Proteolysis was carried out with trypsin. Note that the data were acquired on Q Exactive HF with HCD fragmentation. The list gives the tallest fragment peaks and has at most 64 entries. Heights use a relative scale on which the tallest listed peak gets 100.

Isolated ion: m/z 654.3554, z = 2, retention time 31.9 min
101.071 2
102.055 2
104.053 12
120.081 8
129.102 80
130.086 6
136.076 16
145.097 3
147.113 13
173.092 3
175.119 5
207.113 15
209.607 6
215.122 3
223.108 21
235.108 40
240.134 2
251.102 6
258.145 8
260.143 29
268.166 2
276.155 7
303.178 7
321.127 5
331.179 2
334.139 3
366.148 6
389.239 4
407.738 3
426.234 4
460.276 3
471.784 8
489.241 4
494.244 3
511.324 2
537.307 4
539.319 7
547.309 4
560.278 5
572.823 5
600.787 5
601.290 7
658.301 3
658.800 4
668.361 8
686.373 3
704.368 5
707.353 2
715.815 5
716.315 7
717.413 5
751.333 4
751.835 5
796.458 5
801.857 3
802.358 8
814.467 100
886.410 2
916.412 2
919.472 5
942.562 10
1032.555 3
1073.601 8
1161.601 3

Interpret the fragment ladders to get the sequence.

Precursor m/z 654.3554 at 2+ works out to 1306.696 Da neutral mass.

y series (read from the C-terminus; start 19.018, water plus a proton):
y1 147.113: +128.095 = K
y2 276.155: +129.042 = E
y3 389.239: +113.084 = L/I
y4 460.276: +71.037 = A
y5 547.309: +87.033 = S
y7 717.413: +170.104 = a mass that would fit A + V, or G + L/I
y8 814.467: +97.054 = P
y9 942.562: +128.095 = K
y10 1073.601: +131.039 = M
Intact peptide (MH+) less the final y ion: 234.10 = a mass that would fit A + Y, or F + S, or H + P

b series, read from the N-terminus, starting from a proton (1.007):
b2 235.108: +234.101 = a mass that would fit A + Y, or F + S, or H + P
b3 366.148: +131.040 = M
b4 494.244: +128.096 = K
b 919.472: +425.228 = an unread stretch
b 1032.555: +113.083 = L/I
b 1161.601: +129.046 = E
What remains between the final b ion and the whole peptide (MH+, less water)? 128.09 = K

Result: <gap 234.101>MKP<gap 170.104>SALEK, incomplete where a mass is shown. Each L may be isoleucine.

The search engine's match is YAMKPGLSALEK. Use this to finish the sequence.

- YA: calculated 234.100, observed 234.101
- GL: calculated 170.106, observed 170.104
Peptide mass: 1306.696 Da (calculated).

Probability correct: 0.99
Assignments: 147.11 is y1, 276.16 is y2, 389.24 is y3, 460.28 is y4, 547.31 is y5, 717.41 is y7, 814.47 is y8, 407.74 is y8^2, 942.56 is y9, 471.78 is y9^2, 1073.60 is y10, 537.31 is y10^2, 572.82 is y11^2, 235.11 is b2, 366.15 is b3, 494.24 is b4, 919.47 is b9, 1032.56 is b10, 1161.60 is b11, 129.10 is y1-H2O, 130.09 is y1-NH3, 258.15 is y2-H2O, 796.46 is y8-H2O, 207.11 is a2, 260.14 is internal-MK, 268.17 is internal-PGL, 331.18 is internal-AMK, 426.23 is internal-PGLSA, 539.32 is internal-PGLSAL, 102.06 is imm. E, 104.05 is imm. M, 136.08 is imm. Y